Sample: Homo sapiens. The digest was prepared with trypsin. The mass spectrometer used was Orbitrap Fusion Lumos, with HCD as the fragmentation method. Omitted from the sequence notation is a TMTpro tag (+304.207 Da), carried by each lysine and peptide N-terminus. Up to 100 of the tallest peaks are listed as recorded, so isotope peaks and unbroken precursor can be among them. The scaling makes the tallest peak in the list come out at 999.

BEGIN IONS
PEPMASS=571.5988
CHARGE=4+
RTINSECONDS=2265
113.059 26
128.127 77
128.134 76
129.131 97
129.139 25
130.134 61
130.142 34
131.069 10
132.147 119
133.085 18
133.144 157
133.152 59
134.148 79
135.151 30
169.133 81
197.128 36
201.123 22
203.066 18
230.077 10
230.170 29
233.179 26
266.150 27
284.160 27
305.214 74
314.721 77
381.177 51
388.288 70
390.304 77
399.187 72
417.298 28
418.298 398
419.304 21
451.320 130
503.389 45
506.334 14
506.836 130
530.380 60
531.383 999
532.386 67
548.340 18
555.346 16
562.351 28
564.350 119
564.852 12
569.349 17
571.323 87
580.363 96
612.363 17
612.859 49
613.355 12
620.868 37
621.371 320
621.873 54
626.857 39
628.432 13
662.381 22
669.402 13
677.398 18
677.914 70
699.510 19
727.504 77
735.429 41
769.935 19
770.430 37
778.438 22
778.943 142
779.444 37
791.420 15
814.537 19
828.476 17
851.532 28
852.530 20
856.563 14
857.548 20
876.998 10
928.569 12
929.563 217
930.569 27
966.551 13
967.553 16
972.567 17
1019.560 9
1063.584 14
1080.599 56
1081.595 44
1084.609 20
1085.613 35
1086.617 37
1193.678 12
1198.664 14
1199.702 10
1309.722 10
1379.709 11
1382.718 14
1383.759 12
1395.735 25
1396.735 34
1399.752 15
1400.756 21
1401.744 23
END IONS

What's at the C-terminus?
It is lysine (K).

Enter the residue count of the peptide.
Peptide length = 12 residues.

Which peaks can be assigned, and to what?
451.320 -> y1 +K, 580.363 -> y2 +E, 506.836 -> y3++ +K, 564.350 -> y4++ +D, 621.371 -> y5++ +N, 677.914 -> y6++ +I, 735.429 -> y7++ +D, 778.943 -> y8++ +S, 828.476 -> y9++ +V, 876.998 -> y10++ +P, 418.298 -> b1 +L, 531.383 -> b2 +I, 628.432 -> b3 +P, 727.504 -> b4 +V, 814.537 -> b5 +S, 929.563 -> b6 +D, 562.351 -> y2-H2O, 555.346 -> y4-H2O++, 612.363 -> y5-H2O++, 612.859 -> y5-NH3++, 669.402 -> y6-NH3++, 769.935 -> y8-H2O++, 770.430 -> y8-NH3++, 390.304 -> a1, 503.389 -> a2, 699.510 -> a4, 169.133 -> internal PV-CO, 197.128 -> internal PV, 203.066 -> internal SD, 230.077 -> internal ND, 266.150 -> internal PVS-H2O, 284.160 -> internal PVS, 399.187 -> internal PVSD, 548.340 -> internal DK, 662.381 -> internal NDK, 791.420 -> internal NDKE, 305.214 -> whole tag, 128.127 -> reporter ion, 128.134 -> reporter ion, 129.131 -> reporter ion, 129.139 -> reporter ion, 130.134 -> reporter ion, 130.142 -> reporter ion, 132.147 -> reporter ion, 133.144 -> reporter ion, 133.152 -> reporter ion, 134.148 -> reporter ion, 135.151 -> reporter ion, 419.304 -> b1 isotope, 532.386 -> b2 isotope, 564.852 -> y4++ isotope, 613.355 -> y5-NH3++ isotope, 621.873 -> y5++ isotope, 779.444 -> y8++ isotope, 930.569 -> b6 isotope

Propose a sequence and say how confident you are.
LIPVSDINDKEK
Estimated confidence: 99%
Next best: -

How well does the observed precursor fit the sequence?
-0.3 ppm, based on a calculated m/z of 571.5990.

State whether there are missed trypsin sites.
The number of missed sites is 1: after K10.